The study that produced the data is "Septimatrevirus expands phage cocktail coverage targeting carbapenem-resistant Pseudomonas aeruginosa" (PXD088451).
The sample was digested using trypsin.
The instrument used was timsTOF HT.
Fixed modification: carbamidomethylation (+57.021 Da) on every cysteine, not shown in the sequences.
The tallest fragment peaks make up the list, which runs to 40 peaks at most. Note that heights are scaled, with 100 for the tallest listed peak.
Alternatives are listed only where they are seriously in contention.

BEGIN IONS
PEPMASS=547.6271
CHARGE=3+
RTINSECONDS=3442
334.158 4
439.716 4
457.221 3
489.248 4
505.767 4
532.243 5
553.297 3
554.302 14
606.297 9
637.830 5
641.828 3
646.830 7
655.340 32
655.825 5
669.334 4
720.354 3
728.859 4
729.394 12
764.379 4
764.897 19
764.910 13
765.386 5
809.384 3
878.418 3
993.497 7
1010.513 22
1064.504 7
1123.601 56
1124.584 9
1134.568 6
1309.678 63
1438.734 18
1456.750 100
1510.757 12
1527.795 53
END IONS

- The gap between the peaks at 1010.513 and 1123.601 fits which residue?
  A gap of 113.088 fits leucine or isoleucine (L/I), residue mass 113.084.

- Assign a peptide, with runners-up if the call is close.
  LAFWIANRDNHGVK
Confidence: firm, 99%

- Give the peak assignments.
  334.158 internal FW, 505.767 y_9++, 553.297 y_10-H2O++, 554.302 y_5, 646.830 y_11-NH3++, 655.340 y_11++, 669.334 y_6, 720.354 y_12-NH3++, 764.379 y_13++, 993.497 y_9-NH3, 1010.513 y_9, 1123.601 y_10, 1309.678 y_11, 1438.734 y_12-H2O, 1456.750 y_12, 1510.757 y_13-NH3, 1527.795 y_13

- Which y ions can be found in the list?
  y5, y6, y9, y10, y11, y12 and y13.

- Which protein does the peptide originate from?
  Uncharacterized protein (A0A6M4B9T0, Pseudomonas phage), residues 327 to 340.

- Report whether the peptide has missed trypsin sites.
  Cleavage was missed after R8, for a total of 1.